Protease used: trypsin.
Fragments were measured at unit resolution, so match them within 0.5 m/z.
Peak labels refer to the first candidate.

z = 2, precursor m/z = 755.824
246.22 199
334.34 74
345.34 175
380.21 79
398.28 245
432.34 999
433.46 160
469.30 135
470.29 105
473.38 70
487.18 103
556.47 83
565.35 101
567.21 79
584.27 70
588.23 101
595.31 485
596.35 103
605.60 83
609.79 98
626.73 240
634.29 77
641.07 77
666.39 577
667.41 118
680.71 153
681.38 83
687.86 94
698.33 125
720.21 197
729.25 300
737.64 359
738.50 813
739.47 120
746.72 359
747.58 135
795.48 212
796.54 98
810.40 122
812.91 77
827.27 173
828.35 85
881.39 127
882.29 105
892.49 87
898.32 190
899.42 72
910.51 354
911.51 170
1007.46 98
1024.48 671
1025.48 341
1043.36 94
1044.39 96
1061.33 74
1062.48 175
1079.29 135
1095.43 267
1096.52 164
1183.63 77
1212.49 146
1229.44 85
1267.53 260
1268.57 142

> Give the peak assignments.
246.22 → y2
345.34 → y3
432.34 → y4
595.31 → y5
666.39 → y6
795.48 → y7
910.51 → y8
1024.48 → y9
1095.43 → y10
1267.53 → y12
634.29 → y12²⁺
487.18 → b5
1079.29 → b10
892.49 → y8-H2O
1007.46 → y9-NH3
469.30 → b5-H2O
584.27 → b6-NH3
698.33 → b7-H2O
827.27 → b8-H2O
898.32 → b9-H2O
1061.33 → b10-H2O
1062.48 → b10-NH3
398.28 → y7²⁺ or b4-H2O
746.72 → precursor-H2O²⁺
433.46 → y4 isotope
596.35 → y5 isotope
667.41 → y6 isotope
796.54 → y7 isotope
911.51 → y8 isotope
1025.48 → y9 isotope
1096.52 → y10 isotope
1268.57 → y12 isotope

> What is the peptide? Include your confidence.
ENGDANDEAYSVAR
Conf.: 99%

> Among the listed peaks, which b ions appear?
b5 and b10.